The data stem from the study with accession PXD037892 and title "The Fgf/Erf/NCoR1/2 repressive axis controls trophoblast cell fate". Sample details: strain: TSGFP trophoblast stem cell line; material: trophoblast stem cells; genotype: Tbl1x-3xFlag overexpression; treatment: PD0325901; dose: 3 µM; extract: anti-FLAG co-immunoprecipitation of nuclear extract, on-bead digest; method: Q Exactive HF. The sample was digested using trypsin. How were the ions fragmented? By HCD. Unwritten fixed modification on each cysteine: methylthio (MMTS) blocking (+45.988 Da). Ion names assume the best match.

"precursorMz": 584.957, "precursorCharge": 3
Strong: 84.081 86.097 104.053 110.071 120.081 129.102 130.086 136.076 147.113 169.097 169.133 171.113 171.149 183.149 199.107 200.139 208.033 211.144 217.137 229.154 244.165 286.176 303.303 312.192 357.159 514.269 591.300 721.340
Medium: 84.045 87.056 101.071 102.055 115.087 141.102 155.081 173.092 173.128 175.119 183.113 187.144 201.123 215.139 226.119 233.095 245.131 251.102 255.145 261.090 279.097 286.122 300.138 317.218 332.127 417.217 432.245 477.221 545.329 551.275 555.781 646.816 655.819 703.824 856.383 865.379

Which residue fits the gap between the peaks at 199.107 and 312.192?
Here the gap is 113.085, a match for leucine or isoleucine (L/I) with its residue mass of 113.084.

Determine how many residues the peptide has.
16 amino acid residues.

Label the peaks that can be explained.
* 147.11 = y1
* 317.22 = y3
* 432.25 = y4
* 545.33 = y5
* 555.78 = y10^2
* 591.30 = y11^2
* 655.82 = y12^2
* 721.34 = y13^2
* 551.28 = y15^3
* 199.11 = b2
* 312.19 = b3
* 129.10 = y1-H2O
* 130.09 = y1-NH3
* 229.15 = y2-NH3
* 646.82 = y12-H2O^2
* 171.11 = a2
* 332.13 = MEA internal
* 84.05 = immonium E-H2O
* 84.08 = immonium K-NH3
* 86.10 = immonium L/I
* 87.06 = immonium N
* 102.06 = immonium E
* 104.05 = immonium M
* 110.07 = immonium H

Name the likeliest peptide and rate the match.
TPLMEAAENNHLDAVK (high, 99%)